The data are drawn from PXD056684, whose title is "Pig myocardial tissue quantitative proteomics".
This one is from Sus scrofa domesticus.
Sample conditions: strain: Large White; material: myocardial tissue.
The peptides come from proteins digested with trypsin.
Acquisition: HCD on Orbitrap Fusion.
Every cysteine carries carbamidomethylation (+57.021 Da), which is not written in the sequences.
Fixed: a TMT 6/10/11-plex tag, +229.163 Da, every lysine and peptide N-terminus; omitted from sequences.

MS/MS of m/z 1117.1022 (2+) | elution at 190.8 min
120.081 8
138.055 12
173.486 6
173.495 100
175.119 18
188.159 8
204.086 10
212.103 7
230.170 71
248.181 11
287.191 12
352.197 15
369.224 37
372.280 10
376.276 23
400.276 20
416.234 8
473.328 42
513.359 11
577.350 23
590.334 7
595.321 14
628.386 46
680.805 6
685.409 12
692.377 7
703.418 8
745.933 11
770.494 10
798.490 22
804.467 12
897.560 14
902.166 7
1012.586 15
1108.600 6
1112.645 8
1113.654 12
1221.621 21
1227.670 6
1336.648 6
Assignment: GLLDGLVN[+0.9840]GASPSAGVPEPPR
Est. probability: 99%
Mods: deamidation on N8
Formula: C95[13C]4H162N25[15N]O32
Mass error: -2.4 ppm
Explained intensity: 52%
Cleavages seen: 12 of 20
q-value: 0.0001
Fragment annotation:
* 175.119 = y1
* 230.170 = intact tag
* 287.191 = b1
* 352.197 = y3-17
* 369.224 = y3
* 372.280 = a2
* 400.276 = b2
* 513.359 = b3
* 595.321 = y5
* 628.386 = b4
* 685.409 = b5
* 770.494 = a6
* 798.490 = b6
* 897.560 = b7
* 1012.586 = b8
* 1108.600 = p-17^2
* 1221.621 = y13
* 1227.670 = b11
* 1336.648 = y14